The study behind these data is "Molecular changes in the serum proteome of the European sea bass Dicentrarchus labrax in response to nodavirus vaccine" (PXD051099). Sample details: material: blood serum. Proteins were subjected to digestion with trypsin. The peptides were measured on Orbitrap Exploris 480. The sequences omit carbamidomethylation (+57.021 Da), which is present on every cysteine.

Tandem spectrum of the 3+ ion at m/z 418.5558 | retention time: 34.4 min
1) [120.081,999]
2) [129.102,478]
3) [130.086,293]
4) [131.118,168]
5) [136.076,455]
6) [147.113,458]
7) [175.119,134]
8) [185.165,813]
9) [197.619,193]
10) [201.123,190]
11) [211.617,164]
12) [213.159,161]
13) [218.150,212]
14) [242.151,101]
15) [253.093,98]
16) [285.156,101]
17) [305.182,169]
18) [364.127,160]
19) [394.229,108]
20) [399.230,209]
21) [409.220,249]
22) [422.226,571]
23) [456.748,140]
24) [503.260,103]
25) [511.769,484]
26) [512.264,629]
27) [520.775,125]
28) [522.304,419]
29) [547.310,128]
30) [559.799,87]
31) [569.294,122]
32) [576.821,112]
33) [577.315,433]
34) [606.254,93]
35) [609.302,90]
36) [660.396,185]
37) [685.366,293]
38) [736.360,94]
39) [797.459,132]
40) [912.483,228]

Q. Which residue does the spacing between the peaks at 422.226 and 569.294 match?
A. The distance between the peaks is 147.068, which fits the residue mass of phenylalanine (F), 147.068.

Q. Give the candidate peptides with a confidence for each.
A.
  RQHFYLFSR, 99%

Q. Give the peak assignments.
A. 120.08: Imm-F, 136.08: Imm-Y, 175.12: y1, 211.62: b3 2+, 394.23: a3, 409.22: y3, 422.23: b3, 522.30: y4, 569.29: b4, 685.37: y5